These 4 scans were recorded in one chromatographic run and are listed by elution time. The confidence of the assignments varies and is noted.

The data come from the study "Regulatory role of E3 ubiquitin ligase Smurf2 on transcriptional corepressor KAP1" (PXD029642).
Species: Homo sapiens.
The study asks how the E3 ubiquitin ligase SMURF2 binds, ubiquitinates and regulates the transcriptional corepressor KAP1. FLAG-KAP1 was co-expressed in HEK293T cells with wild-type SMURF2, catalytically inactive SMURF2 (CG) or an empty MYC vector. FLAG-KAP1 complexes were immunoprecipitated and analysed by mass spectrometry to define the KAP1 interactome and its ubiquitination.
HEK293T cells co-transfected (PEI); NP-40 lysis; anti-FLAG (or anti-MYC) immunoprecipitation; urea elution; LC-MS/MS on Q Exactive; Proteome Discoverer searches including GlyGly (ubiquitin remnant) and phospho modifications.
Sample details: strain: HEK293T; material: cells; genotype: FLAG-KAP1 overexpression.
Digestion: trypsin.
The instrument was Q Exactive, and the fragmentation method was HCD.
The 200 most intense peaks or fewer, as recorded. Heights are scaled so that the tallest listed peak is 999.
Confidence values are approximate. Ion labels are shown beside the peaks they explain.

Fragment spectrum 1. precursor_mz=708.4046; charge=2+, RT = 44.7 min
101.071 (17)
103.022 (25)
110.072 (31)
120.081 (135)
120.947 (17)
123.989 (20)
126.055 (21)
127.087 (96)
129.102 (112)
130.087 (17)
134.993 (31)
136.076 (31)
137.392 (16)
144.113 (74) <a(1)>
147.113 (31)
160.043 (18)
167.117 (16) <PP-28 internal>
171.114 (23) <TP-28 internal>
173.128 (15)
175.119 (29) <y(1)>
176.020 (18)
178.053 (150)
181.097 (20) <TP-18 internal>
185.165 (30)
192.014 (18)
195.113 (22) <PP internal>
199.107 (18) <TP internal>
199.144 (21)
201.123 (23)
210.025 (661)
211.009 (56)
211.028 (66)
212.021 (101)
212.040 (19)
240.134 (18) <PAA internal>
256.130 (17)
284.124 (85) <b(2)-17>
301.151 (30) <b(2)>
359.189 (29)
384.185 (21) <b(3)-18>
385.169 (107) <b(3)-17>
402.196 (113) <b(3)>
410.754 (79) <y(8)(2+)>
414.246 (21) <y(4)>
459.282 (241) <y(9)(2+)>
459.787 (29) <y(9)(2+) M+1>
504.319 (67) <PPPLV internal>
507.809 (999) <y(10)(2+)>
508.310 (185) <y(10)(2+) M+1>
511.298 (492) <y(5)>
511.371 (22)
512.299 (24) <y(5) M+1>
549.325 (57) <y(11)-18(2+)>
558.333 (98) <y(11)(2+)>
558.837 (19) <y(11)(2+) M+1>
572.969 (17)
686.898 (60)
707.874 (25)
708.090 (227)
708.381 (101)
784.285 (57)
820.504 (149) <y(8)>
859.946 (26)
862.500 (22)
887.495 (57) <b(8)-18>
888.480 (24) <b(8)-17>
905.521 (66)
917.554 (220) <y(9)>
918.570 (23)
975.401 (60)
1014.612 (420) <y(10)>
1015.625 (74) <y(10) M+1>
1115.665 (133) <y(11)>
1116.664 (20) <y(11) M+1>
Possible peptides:
  K(carb)ETPPPLVPPAAR	75%
  anything else	25%

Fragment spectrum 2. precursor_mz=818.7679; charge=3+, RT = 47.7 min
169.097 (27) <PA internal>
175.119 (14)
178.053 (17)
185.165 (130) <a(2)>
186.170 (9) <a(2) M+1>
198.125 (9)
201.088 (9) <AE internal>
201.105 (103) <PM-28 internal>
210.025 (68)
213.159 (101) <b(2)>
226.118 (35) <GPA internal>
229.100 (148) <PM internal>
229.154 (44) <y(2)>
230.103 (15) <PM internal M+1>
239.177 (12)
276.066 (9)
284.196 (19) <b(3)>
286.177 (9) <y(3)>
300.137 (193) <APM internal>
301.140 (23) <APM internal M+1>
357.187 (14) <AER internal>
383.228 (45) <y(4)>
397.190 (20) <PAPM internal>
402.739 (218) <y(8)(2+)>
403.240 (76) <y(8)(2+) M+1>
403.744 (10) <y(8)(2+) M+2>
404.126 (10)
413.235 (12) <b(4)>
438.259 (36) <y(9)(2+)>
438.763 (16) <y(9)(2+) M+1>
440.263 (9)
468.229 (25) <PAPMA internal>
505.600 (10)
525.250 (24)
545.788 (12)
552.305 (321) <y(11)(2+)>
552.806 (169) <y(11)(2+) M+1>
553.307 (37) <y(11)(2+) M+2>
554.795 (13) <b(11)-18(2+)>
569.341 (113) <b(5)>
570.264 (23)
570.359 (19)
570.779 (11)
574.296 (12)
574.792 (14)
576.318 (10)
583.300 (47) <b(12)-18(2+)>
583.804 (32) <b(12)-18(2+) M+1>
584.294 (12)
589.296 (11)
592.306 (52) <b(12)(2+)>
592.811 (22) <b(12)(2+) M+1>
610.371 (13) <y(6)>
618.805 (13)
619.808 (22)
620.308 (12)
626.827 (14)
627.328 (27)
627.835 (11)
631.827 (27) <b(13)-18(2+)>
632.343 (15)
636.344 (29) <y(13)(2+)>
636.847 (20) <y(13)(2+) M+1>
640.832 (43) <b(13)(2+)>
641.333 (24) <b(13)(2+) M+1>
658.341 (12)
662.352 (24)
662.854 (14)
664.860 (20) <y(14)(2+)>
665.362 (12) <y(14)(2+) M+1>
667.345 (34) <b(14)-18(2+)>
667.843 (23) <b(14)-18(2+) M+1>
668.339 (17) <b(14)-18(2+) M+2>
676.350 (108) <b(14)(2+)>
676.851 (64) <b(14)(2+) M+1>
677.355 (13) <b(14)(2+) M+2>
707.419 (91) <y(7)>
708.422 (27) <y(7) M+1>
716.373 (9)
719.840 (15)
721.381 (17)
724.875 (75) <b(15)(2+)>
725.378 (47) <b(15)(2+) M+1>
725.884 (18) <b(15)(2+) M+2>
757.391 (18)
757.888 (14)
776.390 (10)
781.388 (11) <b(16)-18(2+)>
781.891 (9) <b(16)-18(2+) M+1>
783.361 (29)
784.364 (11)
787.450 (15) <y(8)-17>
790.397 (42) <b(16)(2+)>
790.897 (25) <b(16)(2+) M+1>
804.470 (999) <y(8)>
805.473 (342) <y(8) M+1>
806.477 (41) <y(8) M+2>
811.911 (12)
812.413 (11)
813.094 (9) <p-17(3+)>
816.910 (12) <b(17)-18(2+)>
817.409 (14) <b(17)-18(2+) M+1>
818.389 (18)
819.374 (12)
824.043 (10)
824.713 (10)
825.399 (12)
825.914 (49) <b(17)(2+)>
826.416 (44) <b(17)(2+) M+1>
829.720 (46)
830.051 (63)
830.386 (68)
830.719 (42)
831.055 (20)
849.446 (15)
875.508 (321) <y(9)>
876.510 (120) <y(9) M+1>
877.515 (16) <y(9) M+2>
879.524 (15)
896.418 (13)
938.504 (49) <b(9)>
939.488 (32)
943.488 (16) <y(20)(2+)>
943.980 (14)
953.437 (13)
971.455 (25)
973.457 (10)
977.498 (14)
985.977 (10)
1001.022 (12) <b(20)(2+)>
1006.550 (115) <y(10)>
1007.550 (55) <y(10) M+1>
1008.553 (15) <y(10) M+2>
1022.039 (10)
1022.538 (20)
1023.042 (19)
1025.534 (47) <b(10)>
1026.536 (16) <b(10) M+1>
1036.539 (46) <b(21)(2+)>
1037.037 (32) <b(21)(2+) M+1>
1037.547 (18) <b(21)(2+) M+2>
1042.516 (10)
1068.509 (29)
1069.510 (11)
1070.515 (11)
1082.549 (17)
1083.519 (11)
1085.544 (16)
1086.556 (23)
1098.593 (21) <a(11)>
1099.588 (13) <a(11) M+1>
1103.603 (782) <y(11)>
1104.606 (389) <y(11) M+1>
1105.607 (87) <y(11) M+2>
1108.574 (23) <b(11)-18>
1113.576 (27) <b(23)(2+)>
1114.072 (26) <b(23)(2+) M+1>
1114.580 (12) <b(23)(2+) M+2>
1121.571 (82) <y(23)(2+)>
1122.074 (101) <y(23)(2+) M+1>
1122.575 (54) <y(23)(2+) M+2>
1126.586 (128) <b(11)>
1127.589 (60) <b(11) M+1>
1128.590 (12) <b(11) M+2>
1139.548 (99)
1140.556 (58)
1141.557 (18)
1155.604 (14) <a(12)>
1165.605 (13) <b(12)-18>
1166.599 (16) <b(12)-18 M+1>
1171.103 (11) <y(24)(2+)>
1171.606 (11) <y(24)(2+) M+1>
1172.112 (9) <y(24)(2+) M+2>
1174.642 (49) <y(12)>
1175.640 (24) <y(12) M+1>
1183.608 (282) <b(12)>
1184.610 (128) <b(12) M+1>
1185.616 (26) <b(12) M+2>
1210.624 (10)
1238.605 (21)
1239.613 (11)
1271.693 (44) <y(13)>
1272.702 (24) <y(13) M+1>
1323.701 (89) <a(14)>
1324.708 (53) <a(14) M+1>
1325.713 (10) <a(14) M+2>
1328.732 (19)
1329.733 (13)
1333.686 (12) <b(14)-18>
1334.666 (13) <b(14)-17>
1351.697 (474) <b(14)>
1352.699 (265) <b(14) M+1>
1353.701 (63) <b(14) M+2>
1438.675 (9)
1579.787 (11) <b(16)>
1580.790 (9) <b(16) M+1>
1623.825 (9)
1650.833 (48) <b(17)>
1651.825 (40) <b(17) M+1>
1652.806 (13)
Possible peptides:
  IVAERPGTNSTGPAPMAPPRAPGPL	99%
Modifications: none

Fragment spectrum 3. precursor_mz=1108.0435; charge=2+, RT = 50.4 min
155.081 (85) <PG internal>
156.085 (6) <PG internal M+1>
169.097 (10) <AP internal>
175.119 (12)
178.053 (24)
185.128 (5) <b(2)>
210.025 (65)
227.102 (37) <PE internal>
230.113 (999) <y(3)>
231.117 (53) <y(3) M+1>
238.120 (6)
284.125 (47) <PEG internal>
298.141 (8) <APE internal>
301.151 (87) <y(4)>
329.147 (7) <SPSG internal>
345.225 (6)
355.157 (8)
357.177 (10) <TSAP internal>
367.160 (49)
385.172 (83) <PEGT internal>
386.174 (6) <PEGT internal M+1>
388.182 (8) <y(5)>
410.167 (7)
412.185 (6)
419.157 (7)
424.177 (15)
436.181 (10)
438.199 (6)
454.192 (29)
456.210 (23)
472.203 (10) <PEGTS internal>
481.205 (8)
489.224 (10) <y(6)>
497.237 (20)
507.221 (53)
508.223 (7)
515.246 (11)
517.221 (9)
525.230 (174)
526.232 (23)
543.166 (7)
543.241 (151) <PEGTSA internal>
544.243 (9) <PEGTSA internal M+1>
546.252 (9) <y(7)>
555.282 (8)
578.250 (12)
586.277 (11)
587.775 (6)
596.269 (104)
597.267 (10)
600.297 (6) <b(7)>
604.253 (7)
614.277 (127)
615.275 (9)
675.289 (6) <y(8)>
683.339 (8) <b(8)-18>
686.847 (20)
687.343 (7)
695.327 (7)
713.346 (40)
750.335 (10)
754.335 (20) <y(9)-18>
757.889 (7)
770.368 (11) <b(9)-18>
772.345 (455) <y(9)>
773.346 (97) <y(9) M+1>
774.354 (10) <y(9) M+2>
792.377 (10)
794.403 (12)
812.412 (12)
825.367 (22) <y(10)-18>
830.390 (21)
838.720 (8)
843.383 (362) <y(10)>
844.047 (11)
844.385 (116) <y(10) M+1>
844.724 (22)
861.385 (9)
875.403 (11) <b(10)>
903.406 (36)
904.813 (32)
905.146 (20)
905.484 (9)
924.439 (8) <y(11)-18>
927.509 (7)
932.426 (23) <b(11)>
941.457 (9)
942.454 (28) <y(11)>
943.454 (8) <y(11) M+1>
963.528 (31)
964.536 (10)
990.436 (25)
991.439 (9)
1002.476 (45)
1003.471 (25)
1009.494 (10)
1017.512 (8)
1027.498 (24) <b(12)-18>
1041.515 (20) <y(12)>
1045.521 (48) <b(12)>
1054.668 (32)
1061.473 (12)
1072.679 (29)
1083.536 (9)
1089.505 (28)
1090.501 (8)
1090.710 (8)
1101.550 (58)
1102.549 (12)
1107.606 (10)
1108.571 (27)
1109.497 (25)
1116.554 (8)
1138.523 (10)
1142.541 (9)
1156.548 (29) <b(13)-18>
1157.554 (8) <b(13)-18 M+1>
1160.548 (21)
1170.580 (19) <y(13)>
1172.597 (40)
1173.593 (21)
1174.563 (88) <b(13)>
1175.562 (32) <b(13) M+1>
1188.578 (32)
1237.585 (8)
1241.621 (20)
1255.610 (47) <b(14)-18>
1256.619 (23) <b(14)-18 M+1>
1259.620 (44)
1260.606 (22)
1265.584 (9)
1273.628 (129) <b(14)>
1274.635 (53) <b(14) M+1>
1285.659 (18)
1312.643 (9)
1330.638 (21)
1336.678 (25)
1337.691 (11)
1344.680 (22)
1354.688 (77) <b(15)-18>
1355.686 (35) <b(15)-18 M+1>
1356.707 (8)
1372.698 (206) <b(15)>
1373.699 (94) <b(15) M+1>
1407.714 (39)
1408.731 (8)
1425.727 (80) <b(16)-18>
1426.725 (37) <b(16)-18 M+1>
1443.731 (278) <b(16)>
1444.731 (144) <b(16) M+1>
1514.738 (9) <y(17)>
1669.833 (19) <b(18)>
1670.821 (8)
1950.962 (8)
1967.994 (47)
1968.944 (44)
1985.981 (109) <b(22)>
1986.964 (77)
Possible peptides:
  LASPSGSTSSGLEVVAPEGTSAPGG	90%
Modifications: none

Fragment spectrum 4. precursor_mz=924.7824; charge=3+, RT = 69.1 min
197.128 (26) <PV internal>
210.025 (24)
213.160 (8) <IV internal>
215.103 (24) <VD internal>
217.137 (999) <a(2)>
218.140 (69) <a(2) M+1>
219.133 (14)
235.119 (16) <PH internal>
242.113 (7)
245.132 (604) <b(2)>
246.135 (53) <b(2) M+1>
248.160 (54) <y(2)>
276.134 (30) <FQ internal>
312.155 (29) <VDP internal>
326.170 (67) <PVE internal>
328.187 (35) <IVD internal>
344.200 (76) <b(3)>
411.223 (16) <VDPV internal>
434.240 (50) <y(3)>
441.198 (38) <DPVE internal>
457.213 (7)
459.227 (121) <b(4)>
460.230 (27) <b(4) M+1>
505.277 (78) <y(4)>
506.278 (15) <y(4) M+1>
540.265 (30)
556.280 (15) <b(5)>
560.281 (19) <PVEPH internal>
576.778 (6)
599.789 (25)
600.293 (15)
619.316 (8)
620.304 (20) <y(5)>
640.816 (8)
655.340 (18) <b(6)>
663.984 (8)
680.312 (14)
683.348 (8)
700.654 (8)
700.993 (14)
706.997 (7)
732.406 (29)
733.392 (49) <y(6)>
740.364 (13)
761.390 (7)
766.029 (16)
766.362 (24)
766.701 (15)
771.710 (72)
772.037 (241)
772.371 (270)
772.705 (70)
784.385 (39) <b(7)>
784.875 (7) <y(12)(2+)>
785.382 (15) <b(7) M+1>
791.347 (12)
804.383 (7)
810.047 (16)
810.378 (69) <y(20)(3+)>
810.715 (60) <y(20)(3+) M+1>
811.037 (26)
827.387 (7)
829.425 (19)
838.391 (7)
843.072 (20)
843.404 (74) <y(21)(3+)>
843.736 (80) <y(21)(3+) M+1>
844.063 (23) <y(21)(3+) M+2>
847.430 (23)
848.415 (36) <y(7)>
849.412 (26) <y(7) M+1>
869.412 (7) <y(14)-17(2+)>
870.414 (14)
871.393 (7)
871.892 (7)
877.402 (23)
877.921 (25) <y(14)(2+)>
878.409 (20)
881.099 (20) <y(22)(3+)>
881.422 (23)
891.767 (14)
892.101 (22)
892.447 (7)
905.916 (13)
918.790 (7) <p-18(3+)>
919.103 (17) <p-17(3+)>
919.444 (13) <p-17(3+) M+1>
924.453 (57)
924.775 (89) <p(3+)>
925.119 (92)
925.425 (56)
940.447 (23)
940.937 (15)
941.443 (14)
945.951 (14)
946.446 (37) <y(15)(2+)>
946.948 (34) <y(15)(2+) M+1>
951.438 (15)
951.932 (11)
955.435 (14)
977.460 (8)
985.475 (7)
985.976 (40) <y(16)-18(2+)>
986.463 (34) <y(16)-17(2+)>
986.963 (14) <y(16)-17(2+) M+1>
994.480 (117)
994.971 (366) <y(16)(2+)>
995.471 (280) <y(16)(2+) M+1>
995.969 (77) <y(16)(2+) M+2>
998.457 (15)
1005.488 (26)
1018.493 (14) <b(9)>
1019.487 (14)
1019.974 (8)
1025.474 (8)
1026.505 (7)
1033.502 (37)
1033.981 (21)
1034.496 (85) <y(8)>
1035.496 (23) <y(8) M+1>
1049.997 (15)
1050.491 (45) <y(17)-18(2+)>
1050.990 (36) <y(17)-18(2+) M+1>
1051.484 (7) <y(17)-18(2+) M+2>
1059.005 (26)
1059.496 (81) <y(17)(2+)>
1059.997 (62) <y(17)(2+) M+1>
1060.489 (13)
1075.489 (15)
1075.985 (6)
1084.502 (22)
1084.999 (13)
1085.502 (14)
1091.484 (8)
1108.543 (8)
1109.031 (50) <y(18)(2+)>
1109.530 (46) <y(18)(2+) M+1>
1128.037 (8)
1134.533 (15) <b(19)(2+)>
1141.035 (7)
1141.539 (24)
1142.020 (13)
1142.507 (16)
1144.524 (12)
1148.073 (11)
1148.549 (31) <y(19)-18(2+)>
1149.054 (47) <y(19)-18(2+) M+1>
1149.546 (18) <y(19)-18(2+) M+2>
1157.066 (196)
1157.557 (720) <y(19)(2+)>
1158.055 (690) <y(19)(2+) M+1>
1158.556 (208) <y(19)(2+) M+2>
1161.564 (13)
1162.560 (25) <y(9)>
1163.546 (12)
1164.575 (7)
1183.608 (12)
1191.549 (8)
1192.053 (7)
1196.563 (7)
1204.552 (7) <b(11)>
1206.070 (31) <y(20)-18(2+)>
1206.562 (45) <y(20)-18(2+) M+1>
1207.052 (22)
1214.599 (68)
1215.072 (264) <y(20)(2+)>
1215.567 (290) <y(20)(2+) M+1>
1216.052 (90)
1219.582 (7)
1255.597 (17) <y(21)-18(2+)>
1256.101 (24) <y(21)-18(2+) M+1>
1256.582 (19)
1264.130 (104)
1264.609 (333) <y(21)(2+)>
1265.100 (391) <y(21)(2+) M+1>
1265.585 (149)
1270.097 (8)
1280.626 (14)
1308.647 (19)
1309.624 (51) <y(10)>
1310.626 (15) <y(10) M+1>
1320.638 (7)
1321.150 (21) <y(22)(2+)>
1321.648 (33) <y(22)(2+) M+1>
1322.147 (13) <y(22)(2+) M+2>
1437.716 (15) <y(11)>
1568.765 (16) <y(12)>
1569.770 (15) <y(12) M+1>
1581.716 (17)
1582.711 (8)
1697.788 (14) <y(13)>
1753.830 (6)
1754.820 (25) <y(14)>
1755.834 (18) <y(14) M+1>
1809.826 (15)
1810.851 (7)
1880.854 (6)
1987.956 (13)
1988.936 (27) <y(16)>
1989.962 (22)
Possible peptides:
  MIVDPVEPHGEMKFQWDLN(deam)AWTK	95%
  MIVDPVEPHGEMKFQ(deam)WDLNAWTK	5%
The fragments leave the site open.
Modifications: deamidation on N19